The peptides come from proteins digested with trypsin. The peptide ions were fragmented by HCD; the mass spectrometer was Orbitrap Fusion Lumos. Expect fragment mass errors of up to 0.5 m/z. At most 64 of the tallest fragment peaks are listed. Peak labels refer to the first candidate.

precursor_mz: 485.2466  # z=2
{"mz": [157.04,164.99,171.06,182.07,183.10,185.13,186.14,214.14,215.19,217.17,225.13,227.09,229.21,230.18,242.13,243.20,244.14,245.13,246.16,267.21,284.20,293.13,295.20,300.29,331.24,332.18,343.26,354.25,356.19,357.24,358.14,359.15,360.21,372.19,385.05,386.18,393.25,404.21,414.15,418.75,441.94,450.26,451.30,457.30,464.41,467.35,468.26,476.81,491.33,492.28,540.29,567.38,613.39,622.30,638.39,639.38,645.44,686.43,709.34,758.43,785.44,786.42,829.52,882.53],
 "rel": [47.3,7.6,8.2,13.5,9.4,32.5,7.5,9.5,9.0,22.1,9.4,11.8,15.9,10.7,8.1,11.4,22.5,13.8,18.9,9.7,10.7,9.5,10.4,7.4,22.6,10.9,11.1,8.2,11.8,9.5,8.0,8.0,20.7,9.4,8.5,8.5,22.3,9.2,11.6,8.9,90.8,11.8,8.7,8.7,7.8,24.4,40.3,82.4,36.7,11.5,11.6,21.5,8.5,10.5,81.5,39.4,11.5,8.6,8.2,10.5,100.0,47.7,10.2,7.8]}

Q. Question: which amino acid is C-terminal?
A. K (lysine).

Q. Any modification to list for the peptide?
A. No reportable modification.

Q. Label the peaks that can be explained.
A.
360.21  y3
491.33  y4
638.39  y5
785.44  y6
393.25  y6++
882.53  y7
441.94  y7++
185.13  b2
332.18  b3
229.21  y2-NH3
343.26  y3-NH3
157.04  a2
246.16  y2 or y4++
492.28  y4 isotope
639.38  y5 isotope
786.42  y6 isotope

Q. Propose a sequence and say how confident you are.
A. SPFFMNVK
Probability correct: 99%

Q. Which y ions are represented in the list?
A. y3, y4, y5, y6 and y7.